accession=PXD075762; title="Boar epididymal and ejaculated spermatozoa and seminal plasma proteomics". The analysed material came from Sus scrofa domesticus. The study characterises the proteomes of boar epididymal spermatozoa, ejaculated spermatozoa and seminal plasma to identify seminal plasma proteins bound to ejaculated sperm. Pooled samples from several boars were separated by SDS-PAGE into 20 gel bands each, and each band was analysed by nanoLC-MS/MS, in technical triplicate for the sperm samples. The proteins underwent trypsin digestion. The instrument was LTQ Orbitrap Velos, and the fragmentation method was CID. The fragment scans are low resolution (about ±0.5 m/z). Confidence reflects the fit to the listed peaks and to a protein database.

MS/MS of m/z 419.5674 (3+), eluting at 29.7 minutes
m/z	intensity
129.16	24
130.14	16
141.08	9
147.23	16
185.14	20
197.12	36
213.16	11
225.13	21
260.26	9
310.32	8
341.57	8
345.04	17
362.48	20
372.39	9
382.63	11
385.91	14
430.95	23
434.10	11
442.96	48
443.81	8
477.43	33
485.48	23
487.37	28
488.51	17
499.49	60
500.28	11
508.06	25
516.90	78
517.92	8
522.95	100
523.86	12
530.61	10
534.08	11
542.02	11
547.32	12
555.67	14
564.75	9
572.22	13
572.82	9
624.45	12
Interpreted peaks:
mz,ion
147.23,y1
260.26,y2
385.91,y7^2
564.75,y10^2
487.37,b4
442.96,b8^2
499.49,b9^2
Call: QENDVINAILK
Assignment confidence: toss-up
Other candidates: none close